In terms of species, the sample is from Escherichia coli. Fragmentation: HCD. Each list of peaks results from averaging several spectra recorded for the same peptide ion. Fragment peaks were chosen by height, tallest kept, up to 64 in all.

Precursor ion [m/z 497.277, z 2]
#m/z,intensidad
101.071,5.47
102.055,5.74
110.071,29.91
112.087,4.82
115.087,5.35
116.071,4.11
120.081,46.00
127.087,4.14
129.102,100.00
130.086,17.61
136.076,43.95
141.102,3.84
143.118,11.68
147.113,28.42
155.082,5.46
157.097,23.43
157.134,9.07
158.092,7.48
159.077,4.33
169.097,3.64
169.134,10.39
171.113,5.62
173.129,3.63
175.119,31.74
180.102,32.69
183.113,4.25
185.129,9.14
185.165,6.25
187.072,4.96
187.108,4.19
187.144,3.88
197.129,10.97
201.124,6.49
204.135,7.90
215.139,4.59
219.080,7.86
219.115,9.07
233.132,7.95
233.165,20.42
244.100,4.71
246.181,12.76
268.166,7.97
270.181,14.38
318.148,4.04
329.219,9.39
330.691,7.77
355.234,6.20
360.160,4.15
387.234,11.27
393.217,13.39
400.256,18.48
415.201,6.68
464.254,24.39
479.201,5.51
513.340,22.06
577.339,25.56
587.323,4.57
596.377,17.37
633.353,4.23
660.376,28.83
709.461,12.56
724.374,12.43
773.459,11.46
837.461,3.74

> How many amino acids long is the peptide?
Number of residues: 9.

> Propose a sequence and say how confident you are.
GVLM(ox)IAM(ox)VK
Assignment confidence: 99%

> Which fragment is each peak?
129.102 -> a2 | 130.086 -> y1-NH3 | 147.113 -> y1 | 157.097 -> b2 | 246.181 -> y2 | 270.181 -> b3 | 318.148 -> AM(ox)V internal | 329.219 -> y3-CH4SO | 393.217 -> y3 | 400.256 -> y4-CH4SO | 464.254 -> y4 | 479.201 -> M(ox)IAM(ox) internal | 513.340 -> y5-CH4SO | 577.339 -> y5 | 660.376 -> y6-CH4SO | 724.374 -> y6 | 773.459 -> y7-CH4SO | 837.461 -> y7

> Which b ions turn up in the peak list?
b2 and b3.